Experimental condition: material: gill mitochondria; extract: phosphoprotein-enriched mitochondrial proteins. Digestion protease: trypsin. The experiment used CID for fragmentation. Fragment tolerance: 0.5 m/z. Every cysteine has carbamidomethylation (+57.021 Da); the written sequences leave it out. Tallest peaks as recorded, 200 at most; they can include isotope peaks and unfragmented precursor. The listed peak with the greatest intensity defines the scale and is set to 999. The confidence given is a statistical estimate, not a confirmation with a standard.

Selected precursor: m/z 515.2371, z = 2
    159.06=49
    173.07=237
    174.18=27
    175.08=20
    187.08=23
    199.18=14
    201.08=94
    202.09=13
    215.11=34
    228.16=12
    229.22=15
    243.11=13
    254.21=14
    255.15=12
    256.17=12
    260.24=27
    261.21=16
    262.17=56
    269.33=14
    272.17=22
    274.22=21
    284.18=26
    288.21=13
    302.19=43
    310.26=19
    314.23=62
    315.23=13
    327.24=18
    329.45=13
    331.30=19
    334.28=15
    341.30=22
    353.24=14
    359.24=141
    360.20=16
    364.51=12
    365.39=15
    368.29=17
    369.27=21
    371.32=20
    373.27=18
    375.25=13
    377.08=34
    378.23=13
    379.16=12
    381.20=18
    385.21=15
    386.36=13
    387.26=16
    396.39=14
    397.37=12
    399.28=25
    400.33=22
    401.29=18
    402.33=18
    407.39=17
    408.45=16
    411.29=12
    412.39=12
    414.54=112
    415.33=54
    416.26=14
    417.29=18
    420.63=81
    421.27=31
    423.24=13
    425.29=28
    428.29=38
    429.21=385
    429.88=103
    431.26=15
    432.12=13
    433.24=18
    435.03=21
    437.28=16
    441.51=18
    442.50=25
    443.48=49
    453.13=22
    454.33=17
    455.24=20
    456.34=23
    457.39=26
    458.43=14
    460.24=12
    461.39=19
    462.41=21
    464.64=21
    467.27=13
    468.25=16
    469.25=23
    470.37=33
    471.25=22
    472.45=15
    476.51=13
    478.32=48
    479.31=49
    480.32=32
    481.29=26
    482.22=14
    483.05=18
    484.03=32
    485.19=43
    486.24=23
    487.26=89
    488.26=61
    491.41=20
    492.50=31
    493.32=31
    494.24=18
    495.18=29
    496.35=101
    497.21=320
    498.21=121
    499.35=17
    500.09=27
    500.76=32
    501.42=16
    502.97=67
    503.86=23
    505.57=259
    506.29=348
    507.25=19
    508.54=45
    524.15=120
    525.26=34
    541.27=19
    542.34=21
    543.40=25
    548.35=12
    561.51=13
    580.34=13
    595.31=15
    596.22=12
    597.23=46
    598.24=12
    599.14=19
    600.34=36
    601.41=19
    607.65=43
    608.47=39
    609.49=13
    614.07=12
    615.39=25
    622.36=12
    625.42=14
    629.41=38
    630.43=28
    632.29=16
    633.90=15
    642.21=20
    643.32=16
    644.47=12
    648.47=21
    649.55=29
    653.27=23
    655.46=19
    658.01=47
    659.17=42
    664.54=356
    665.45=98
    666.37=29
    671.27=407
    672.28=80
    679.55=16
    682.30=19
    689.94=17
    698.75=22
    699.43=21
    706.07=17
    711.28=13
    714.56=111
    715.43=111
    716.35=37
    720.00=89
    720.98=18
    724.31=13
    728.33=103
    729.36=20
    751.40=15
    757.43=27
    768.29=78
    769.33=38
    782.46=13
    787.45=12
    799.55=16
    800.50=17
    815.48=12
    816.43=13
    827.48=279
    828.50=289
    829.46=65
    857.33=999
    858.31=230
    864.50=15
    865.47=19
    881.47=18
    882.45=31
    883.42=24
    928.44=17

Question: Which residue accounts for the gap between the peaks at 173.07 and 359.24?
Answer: The gap is 186.17, which matches tryptophan (W), residue mass 186.08.

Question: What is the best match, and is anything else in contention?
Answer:
1. TAWFFDDK (confidence 0.99)

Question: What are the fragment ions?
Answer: 159.06: imm. W, 173.07: b(2), 262.17: y(2), 359.24: b(3), 360.20: b(3) iso1, 377.08: y(3), 378.23: y(3) iso1, 429.21: y(6)^2+, 524.15: y(4), 525.26: y(4) iso1, 671.27: y(5), 672.28: y(5) iso1, 768.29: b(6), 769.33: b(6) iso1, 857.33: y(6), 858.31: y(6) iso1

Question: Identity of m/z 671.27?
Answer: The m/z 671.27 peak is y(5), meaning the last 5 residues (FFDDK), charge 1+.

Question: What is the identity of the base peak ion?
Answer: The peak at m/z 857.33 is the ion y(6), which here means the last 6 residues (WFFDDK), charge 1+.

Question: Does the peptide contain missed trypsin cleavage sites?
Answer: No missed cleavages.